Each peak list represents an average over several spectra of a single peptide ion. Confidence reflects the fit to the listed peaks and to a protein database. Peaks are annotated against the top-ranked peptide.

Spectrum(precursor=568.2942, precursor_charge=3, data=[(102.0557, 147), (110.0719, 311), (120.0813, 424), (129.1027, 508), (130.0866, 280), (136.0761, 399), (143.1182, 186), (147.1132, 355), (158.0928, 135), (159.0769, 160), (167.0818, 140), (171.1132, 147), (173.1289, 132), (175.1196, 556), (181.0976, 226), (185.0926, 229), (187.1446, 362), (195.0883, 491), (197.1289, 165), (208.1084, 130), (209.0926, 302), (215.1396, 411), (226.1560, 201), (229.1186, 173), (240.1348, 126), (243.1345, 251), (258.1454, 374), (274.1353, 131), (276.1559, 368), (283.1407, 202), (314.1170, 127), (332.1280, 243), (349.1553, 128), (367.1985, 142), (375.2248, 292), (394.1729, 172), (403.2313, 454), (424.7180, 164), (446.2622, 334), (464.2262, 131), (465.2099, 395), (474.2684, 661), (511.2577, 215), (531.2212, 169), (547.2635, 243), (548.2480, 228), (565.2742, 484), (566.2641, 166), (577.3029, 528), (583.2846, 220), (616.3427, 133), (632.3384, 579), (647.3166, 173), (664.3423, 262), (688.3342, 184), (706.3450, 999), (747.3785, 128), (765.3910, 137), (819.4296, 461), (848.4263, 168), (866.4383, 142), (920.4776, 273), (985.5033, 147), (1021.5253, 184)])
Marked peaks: 147.1132 [y1], 276.1559 [y2], 375.2248 [y3], 446.2622 [y4], 577.3029 [y5], 706.3450 [y6], 819.4296 [y7], 920.4776 [y8], 1021.5253 [y9], 583.2846 [b6], 129.1027 [y1-H2O], 130.0866 [y1-NH3], 258.1454 [y2-H2O], 688.3342 [y6-H2O], 208.1084 [b2-H2O], 209.0926 [b2-NH3], 394.1729 [b4-NH3], 464.2262 [b5-H2O], 465.2099 [b5-NH3], 565.2742 [b6-H2O], 664.3423 [b7-H2O], 765.3910 [b8-H2O], 866.4383 [b9-H2O], 143.1182 [int(AV-CO)], 171.1132 [int(AV)], 187.1446 [int(TI-CO)], 197.1289 [int(TI-H2O)], 215.1396 [int(TI)], 229.1186 [int(VE)], 243.1345 [int(IE)], 283.1407 [int(PAN)], 314.1170 [int(EMA-H2O)], 332.1280 [int(EMA)], 102.0557 [imm(E)]
Plausible peptides: {"QPANATVTTIEMAVEK": "near certain, 99%"}
Molecular formula: C72H123N19O26S | Calculated mass: 1701.8607 Da

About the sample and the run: The sample was sourced from Escherichia coli. Fragmentation was carried out by HCD.